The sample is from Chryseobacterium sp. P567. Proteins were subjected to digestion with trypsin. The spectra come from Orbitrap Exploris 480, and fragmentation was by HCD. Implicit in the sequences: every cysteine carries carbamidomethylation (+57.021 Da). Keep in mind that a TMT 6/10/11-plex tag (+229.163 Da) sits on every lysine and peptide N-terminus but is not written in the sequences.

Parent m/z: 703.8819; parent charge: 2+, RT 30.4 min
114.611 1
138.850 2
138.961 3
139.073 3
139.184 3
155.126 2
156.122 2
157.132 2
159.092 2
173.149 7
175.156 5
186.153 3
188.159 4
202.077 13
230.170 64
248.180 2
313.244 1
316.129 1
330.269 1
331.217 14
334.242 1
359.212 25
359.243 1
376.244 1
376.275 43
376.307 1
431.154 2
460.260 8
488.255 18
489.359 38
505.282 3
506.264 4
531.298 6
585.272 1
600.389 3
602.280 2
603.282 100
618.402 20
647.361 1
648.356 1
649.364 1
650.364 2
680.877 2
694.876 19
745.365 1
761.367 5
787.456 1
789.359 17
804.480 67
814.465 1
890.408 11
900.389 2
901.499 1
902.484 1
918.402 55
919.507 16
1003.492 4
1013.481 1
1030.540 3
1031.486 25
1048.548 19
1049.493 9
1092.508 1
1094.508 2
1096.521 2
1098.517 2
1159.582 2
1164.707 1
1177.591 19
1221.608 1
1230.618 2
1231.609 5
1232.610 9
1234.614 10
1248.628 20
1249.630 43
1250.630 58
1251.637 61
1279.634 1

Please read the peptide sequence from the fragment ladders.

The precursor m/z of 703.8819 at charge 2+ translates to a neutral mass of 1405.749 Da.

Series: y; read from: C-terminus; start: water plus a proton (19.018):
y1 376.275: +357.257 = K(+229.16)
y2 489.359: +113.084 = L/I
y3 618.402: +129.043 = E
y4 804.480: +186.078 = W
y5 919.507: +115.027 = D
y6 1048.548: +129.041 = E
Remainder from the last y ion to MH+: 358.21 = E with the terminal +229.16

The b-ion series, read from the N-terminus, with a start of 1.007 (one proton):
b1 359.212: +358.205 = E with the terminal +229.16
b2 488.255: +129.043 = E
b3 603.282: +115.027 = D
b4 789.359: +186.077 = W
b5 918.402: +129.043 = E
b6 1031.486: +113.084 = L/I
Taking water and the last b ion from MH+ leaves 357.26 = K(+229.16)

This spectrum was matched to EEDWELK, which has a computed mass of 1405.749 Da. Note that the steps do not separate L from I.

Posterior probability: 99%
Fragment ions: 159.092 is W immonium; 230.170 is tag ion; 316.129 is internal WE; 331.217 is a(1); 359.212 is b(1); 376.275 is y(1); 431.154 is internal EDW; 460.260 is y(5)++; 488.255 is b(2); 489.359 is y(2); 585.272 is b(3)-H2O; 600.389 is y(3)-H2O; 603.282 is b(3); 618.402 is y(3); 694.876 is precursor-H2O++; 761.367 is a(4); 787.456 is y(4)-NH3; 789.359 is b(4); 804.480 is y(4); 890.408 is a(5); 900.389 is b(5)-H2O; 901.499 is y(5)-H2O; 902.484 is y(5)-NH3; 918.402 is b(5); 919.507 is y(5); 1003.492 is a(6); 1013.481 is b(6)-H2O; 1030.540 is y(6)-H2O; 1031.486 is b(6); 1048.548 is y(6)